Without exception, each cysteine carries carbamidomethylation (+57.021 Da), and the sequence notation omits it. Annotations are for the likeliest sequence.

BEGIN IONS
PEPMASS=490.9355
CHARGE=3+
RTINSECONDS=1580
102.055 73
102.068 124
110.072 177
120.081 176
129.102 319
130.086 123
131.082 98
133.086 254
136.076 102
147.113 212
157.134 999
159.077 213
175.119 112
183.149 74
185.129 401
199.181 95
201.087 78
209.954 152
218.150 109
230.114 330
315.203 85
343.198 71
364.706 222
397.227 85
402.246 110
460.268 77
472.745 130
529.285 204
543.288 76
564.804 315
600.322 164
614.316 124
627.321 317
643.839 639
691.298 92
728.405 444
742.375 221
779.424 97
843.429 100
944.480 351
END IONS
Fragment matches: 147.113 = y1 +K; 218.150 = y2 +A; 728.405 = y7; 364.706 = y7²⁺; 843.429 = y8 +D; 944.480 = y9 +T; 472.745 = y9²⁺; 529.285 = y10²⁺ +I; 564.804 = y11²⁺ +A; 600.322 = y12²⁺ +A; 643.839 = y13²⁺ +S; 185.129 = b2 +AL; 343.198 = b4 +SA; 129.102 = y1-H2O; 130.086 = y1-NH3; 157.134 = a2; 315.203 = a4; 131.082 = int(SA-CO); 159.077 = int(SA); 230.114 = int(SAA)
Peptide: ALSAAITDPDRAAAK (99%)
Modified residues: none
Mass error: +0.6 ppm
Explained intensity: 68%
From protein: 3-Demethylubiquinone-9 3-methyltransferase (H16_A1649, Q0KB40)
Position in protein: 122-136
Measured neutral mass: 1469.785 Da
Residues the ladder does not order: A1-L2, P9-A13

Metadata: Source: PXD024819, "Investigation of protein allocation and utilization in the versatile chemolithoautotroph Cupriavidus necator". Species: Cupriavidus necator H16. The sample: strain: H16 (DSM 428); genome: GCA_000009285.2; material: whole cells; setting: chemostat steady state; medium: minimal medium, ammonium limitation (fructose carbon source); dilution rate: 0.25 per hour. The peptides come from proteins digested with trypsin. The mass spectrometer used was Q Exactive HF, with HCD as the fragmentation method.